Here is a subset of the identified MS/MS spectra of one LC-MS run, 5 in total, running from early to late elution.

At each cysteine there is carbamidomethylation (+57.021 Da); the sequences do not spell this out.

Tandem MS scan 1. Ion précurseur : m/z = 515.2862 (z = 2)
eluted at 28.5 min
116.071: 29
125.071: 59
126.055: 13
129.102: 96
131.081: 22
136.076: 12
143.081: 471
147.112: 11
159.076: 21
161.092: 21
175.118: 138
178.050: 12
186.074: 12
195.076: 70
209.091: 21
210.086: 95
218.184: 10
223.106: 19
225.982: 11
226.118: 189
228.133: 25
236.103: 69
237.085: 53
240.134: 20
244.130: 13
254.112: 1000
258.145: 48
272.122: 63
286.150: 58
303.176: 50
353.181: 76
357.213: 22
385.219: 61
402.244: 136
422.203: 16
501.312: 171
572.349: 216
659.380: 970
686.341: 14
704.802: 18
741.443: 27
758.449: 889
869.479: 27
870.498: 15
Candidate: (+42.01)-TQVSAVVQR (confidence 99%)
Modifications: acetylation on the N-terminus
Organism: Homo sapiens
Measured neutral mass: 1028.558 Da
Order not shown by the fragments: T1-Q2
Interpreted peaks: 116.071 = a1 | 131.081 = int SA-CO | 159.076 = int SA | 175.118 = y1 | 228.133 = int QV | 240.134 = int VSA-H2O | 244.130 = a2 | 254.112 = b2-H2O | 258.145 = int VSA | 272.122 = b2 | 286.150 = y2-NH3 | 303.176 = y2 | 353.181 = b3-H2O | 357.213 = int VSAV | 385.219 = y3-NH3 | 402.244 = y3 | 501.312 = y4 | 572.349 = y5 | 659.380 = y6 | 758.449 = y7 | 869.479 = y8-NH3

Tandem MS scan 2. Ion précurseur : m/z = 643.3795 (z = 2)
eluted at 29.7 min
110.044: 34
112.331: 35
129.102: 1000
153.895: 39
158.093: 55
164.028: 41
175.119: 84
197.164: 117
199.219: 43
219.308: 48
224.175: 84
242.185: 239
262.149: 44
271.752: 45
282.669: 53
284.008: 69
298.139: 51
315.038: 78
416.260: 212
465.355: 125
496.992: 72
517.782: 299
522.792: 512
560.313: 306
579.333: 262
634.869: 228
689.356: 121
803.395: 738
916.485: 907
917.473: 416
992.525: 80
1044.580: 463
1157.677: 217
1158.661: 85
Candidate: KLKLNENAISR (confidence 99%)
Modifications: none
Organism: Homo sapiens
Measured neutral mass: 1284.744 Da
Order not shown by the fragments: N7-I9
Interpreted peaks: 158.093 = y1-NH3 | 175.119 = y1 | 224.175 = b2-H2O | 242.185 = b2 | 262.149 = y2 | 465.355 = b4-H2O | 522.792 = y9 2+ | 560.313 = y5 | 579.333 = y10 2+ | 634.869 = precursor-NH3 2+ | 689.356 = y6 | 803.395 = y7 | 916.485 = y8 | 1044.580 = y9

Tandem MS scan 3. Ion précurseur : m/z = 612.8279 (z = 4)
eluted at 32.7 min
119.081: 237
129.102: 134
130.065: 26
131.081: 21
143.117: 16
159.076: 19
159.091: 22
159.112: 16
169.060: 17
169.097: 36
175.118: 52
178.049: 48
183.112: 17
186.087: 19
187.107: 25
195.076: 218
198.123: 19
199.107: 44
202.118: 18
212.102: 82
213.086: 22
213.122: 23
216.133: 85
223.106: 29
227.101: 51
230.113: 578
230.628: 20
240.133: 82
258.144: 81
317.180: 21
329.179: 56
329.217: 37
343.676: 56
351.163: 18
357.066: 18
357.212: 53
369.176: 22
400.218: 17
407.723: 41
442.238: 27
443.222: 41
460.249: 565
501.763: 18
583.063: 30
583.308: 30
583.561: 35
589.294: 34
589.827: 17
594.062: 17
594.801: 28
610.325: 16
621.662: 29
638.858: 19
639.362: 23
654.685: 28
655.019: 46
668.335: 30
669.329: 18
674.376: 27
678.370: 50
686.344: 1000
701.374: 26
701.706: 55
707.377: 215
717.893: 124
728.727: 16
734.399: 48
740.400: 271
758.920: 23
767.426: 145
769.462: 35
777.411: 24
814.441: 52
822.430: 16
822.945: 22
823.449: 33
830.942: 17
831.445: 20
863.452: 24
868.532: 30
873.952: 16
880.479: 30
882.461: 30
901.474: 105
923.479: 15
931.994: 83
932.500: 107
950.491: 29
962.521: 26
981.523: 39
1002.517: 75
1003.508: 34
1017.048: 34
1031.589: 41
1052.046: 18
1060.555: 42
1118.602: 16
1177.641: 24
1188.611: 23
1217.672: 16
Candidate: TQVSAVVQRKYWTSKPEPSTR (confidence 99%)
Modifications: none
Organism: Homo sapiens
Measured neutral mass: 2447.282 Da
Order not shown by the fragments: T1-Q2, Q8-Y11, P18-T20
Interpreted peaks: 131.081 = int SA-CO | 159.076 = int SA | 159.091 = immonium W | 159.112 = int VS-CO | 169.097 = int VS-H2O | 175.118 = y1 | 187.107 = int VS | 198.123 = int SK-H2O | 199.107 = int PE-CO | 202.118 = a2 | 212.102 = b2-H2O | 213.086 = b2-NH3 | 216.133 = int SK | 227.101 = int PE | 230.113 = b2 | 230.628 = y4 2+ | 240.133 = int VSA-H2O | 258.144 = int VSA | 317.180 = int TSK | 329.179 = b3 | 343.676 = y6 2+ | 357.212 = int VSAV | 407.723 = y7 2+ | 442.238 = y4-H2O | 443.222 = y4-NH3 | 460.249 = y4 | 501.763 = y9 2+ | 589.294 = y5 | 594.801 = y10 2+ | 621.662 = y15 3+ | 654.685 = y16 3+ | 655.019 = y16 3+ iso1 | 668.335 = y6-H2O | 678.370 = y17 3+ | 686.344 = y6 | 707.377 = y18 3+ | 740.400 = y19 3+ | 814.441 = y7 | 873.952 = y14-NH3 2+ | 882.461 = y14 2+ | 901.474 = y8 | 923.479 = y15-NH3 2+ | 931.994 = y15 2+ | 932.500 = y15 2+ iso1 | 981.523 = y16 2+ | 1002.517 = y9 | 1017.048 = y17 2+ | 1052.046 = y18-NH3 2+ | 1060.555 = y18 2+

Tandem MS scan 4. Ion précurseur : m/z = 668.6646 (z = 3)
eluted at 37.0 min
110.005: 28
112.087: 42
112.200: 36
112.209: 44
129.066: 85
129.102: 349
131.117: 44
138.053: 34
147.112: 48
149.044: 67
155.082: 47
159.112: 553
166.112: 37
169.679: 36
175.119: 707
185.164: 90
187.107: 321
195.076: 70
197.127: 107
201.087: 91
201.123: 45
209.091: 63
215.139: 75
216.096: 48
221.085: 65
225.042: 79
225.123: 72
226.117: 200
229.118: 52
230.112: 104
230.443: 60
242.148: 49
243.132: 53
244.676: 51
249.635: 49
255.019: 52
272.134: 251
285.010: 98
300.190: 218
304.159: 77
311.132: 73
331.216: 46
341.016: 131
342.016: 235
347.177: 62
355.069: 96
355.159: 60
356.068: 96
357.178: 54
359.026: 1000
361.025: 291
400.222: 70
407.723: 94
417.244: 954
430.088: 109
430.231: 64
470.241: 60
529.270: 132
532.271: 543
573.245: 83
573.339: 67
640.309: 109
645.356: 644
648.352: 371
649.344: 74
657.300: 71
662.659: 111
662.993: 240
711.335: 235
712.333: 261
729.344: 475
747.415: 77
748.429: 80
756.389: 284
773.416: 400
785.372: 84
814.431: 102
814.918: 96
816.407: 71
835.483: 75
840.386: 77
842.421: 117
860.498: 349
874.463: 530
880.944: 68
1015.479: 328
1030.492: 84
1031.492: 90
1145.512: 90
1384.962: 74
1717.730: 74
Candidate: RDKEAELQCTQLDLER (confidence 99%)
Modifications: only the fixed ones
Organism: Homo sapiens
Measured neutral mass: 2002.972 Da
Order not shown by the fragments: R1-D2, K3-E4, A5-E6, Q8-C9
Interpreted peaks: 112.087 = immonium R-NH3 | 175.119 = y1 | 201.087 = int EA | 201.123 = int LD-CO | 215.139 = int EL-CO | 225.123 = int EL-H2O | 229.118 = int LD | 230.112 = int TQ | 242.148 = int LQ | 243.132 = int EL | 272.134 = b2 | 304.159 = y2 | 357.178 = int QLD | 400.222 = y3-NH3 | 417.244 = y3 | 529.270 = b4 | 532.271 = y4 | 645.356 = y5 | 662.659 = precursor-H2O 3+ | 662.993 = precursor-NH3 3+ | 711.335 = b6-H2O | 712.333 = b6-NH3 | 729.344 = b6 | 756.389 = y6-NH3 | 773.416 = y6 | 785.372 = b13-H2O 2+ | 842.421 = b7 | 874.463 = y7 | 1145.512 = y9-NH3

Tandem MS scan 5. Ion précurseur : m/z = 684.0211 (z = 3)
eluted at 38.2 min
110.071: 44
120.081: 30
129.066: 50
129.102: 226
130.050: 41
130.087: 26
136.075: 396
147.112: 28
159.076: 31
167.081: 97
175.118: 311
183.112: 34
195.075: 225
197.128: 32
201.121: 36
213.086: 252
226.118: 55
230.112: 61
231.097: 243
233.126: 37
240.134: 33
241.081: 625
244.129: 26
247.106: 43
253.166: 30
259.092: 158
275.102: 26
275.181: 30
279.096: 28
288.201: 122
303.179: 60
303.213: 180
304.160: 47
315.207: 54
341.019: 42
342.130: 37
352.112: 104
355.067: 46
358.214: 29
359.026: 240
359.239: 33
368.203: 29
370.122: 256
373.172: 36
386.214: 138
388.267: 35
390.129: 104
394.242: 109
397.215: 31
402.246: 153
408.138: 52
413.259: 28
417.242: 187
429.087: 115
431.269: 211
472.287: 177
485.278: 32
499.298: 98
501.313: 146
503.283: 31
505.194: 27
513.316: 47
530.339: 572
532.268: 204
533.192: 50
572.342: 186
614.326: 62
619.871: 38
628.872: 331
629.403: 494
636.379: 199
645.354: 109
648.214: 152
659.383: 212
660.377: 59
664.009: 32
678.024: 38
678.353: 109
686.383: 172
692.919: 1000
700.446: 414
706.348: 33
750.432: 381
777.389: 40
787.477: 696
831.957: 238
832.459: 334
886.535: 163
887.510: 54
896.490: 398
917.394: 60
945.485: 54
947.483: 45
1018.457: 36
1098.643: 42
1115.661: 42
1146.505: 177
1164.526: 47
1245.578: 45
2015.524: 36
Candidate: EEEYDIRTQVSAVVQRK (confidence 99%)
Modifications: none
Organism: Homo sapiens
Measured neutral mass: 2049.041 Da
Order not shown by the fragments: T8-Q9
Interpreted peaks: 129.102 = y1-H2O | 130.087 = y1-NH3 | 136.075 = immonium Y | 147.112 = y1 | 159.076 = int SA | 230.112 = int TQ | 231.097 = a2 | 241.081 = b2-H2O | 259.092 = b2 | 279.096 = int YD | 303.213 = y2 | 315.207 = y5 2+ | 368.203 = int RTQ-H2O | 370.122 = b3-H2O | 386.214 = int RTQ | 390.129 = int EYD-H2O | 394.242 = y7 2+ | 408.138 = int EYD | 413.259 = y3-H2O | 431.269 = y3 | 485.278 = int RTQV | 499.298 = y9-NH3 2+ | 513.316 = y4-NH3 | 530.339 = y4 | 533.192 = b4-H2O | 629.403 = y5 | 636.379 = y11 2+ | 648.214 = b5-H2O | 678.024 = precursor-H2O 3+ | 678.353 = precursor-NH3 3+ | 692.919 = y12 2+ | 700.446 = y6 | 750.432 = y13 2+ | 787.477 = y7 | 831.957 = y14 2+ | 832.459 = y14 2+ iso1 | 886.535 = y8 | 896.490 = y15 2+ | 917.394 = b7-H2O | 1018.457 = b8-H2O | 1115.661 = y10 | 1146.505 = b9-H2O | 1164.526 = b9 | 1245.578 = b10-H2O

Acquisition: Taxonomy: Homo sapiens. Peptides were produced with trypsin as the protease. These are HCD spectra.